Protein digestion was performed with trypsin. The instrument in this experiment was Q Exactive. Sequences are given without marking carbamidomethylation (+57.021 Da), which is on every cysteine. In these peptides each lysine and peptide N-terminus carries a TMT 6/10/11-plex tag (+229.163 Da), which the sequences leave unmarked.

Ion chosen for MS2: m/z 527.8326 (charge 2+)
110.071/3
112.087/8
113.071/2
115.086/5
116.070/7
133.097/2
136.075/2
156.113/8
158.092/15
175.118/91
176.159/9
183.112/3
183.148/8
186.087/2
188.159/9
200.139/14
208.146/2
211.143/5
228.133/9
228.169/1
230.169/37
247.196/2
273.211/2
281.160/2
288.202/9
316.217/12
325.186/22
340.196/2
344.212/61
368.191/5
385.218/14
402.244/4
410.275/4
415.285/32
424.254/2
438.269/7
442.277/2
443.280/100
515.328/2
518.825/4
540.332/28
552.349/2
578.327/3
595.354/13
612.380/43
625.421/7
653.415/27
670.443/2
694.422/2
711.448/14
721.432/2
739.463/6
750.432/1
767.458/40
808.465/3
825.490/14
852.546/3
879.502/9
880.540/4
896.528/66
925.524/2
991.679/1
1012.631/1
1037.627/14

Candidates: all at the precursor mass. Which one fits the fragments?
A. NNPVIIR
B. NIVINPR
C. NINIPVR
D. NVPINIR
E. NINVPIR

Answer: D

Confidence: 0.99
Identified fragments: 112.087 (Imm-R-NH3), 158.092 (y1-NH3), 175.118 (y1), 183.148 (internal PI-CO), 200.139 (internal IN-CO), 211.143 (internal PI), 228.133 (internal IN), 230.169 (tag ion), 288.202 (y2), 316.217 (a1), 325.186 (internal PIN), 344.212 (b1), 385.218 (y3-NH3), 402.244 (y3), 415.285 (a2), 424.254 (internal VPIN), 438.269 (internal PINI), 443.280 (b2), 515.328 (y4), 518.825 (precursor-H2O^2+), 540.332 (b3), 595.354 (y5-NH3), 612.380 (y5), 625.421 (a4), 653.415 (b4), 694.422 (y6-NH3), 711.448 (y6), 739.463 (a5), 750.432 (b5-NH3), 767.458 (b5), 852.546 (a6), 880.540 (b6)